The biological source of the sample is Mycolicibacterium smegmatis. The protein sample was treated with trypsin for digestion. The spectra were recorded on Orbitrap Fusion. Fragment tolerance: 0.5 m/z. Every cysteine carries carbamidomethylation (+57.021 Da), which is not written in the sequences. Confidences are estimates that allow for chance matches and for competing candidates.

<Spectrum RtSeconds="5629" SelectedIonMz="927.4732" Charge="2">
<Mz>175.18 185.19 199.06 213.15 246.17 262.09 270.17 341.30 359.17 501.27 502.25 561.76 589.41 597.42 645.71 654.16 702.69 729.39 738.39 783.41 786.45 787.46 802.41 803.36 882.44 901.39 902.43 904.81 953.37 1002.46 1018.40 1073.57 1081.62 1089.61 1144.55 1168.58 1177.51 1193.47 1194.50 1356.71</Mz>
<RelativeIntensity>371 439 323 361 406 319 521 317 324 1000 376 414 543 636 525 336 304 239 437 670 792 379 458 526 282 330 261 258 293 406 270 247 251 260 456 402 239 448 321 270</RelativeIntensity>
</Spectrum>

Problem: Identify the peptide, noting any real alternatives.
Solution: VIGVESTSQAVGEFFGAR
Confidence: 99%

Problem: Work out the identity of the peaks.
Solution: 175.18 is y1; 185.19 is a2; 213.15 is b2; 246.17 is y2; 270.17 is b3; 341.30 is a4; 597.42 is y5; 783.41 is y7; 882.44 is y8; 901.39 is b9; 953.37 is y9; 1081.62 is y10; 1168.58 is y11; 1356.71 is y13

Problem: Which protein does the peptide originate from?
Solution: Phosphoenolpyruvate transferase (fbiA, A0QTG2), residues 258 to 275.

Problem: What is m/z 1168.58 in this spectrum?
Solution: The ion observed at m/z 1168.58 is y11. It represents the last 11 residues (SQAVGEFFGAR), charge 1+.

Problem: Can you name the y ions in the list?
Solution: y1, y2, y5, y7, y8, y9, y10, y11 and y13.

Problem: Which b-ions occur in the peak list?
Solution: b2, b3 and b9.